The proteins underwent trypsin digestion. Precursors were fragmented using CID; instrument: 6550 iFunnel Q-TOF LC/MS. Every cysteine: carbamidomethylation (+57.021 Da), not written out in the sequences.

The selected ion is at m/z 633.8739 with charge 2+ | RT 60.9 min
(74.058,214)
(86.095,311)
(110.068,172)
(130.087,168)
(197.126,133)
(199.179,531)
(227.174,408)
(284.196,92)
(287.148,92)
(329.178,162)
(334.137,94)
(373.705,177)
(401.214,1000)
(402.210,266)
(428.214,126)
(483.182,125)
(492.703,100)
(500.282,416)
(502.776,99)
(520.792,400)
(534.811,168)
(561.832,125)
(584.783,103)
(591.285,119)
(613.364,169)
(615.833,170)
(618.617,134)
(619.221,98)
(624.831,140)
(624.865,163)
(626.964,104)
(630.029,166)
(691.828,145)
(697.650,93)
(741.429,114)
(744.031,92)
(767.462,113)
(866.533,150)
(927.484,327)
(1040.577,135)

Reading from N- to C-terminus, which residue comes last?
Residue: arginine (R).

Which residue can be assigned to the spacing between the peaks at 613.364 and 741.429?
The separation is 128.065, consistent with glutamine (Q) at residue mass 128.059.

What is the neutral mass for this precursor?
First m/z − 1.00728, then × 2: 1265.733 Da.

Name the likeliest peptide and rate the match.
LLIGEQIVPER (0.99)

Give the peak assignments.
mz,ion
401.214,y3+
199.179,a2+
500.282,y4+
227.174,b2+
520.792,y9++
927.484,y8+
86.095,immonium L/I
613.364,y5+
624.865,prec-H2O++
866.533,b8+
1040.577,y9+
428.214,internal IGEQ
741.429,y6+
767.462,b7+
284.196,internal LIG

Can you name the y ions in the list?
y3, y4, y5, y6, y8 and y9.

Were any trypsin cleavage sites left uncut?
No missed cleavages.